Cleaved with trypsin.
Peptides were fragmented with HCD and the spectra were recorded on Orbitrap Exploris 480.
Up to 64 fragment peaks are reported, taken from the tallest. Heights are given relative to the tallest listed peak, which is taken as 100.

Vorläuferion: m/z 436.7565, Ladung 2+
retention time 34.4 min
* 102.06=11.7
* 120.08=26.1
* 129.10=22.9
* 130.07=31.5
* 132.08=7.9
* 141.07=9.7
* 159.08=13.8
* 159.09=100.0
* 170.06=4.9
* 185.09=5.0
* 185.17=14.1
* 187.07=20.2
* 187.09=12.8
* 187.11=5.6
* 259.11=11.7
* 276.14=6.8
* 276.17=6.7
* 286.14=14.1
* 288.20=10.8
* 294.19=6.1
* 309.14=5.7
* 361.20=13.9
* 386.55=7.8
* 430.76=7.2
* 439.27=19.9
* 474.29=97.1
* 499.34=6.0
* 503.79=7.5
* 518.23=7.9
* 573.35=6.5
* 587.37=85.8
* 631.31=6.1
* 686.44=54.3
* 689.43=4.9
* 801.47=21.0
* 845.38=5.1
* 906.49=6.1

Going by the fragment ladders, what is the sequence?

The precursor at m/z 436.7565 with charge 2+ has a neutral mass of 871.498 Da.

y fragments, read from the C-terminus, starting with one water and one proton (19.018):
y2 288.20: +269.18 = tentatively L/I + R, order unknown
y3 474.29: +186.09 = W
y4 587.37: +113.08 = L/I
y5 686.44: +99.07 = V
y6 801.47: +115.03 = D
Difference between MH+ and the last y ion: 71.04 = A

For the b series, read from the N-terminus and start from a proton (1.007):
b? 187.07: +186.06 = tentatively W, or A + D, or E + G, order unknown
b? 286.14: +99.07 = V

That gives ADVLW(269.18 Da); these steps do not settle the rest. Any L could be I.

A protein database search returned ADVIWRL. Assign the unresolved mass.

RL weighs 269.185, for the gap of 269.18.
Peptide mass: 871.492 Da (calculated).

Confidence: 99%
Annotated peaks:
a2: 159.08
immonium W: 159.09
b2: 187.07
b3: 286.14
y2: 288.20
y4²⁺: 294.19
y3: 474.29
y4: 587.37
y5: 686.44
y6: 801.47